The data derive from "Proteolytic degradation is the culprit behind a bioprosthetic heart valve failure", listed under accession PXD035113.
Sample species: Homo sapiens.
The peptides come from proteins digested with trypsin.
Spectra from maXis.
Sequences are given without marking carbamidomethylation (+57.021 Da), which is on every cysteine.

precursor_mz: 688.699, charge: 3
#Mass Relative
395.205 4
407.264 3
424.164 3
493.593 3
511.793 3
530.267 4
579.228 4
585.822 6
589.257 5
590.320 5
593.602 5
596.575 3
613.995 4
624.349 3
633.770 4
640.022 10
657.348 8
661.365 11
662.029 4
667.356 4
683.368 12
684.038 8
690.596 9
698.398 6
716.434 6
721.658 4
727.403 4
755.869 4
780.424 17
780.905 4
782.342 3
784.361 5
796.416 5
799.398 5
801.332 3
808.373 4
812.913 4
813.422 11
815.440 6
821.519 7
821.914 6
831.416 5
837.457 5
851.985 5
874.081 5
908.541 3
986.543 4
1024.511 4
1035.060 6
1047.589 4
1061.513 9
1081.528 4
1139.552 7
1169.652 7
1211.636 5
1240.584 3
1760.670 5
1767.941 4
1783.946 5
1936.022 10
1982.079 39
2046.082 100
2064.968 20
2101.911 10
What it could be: none found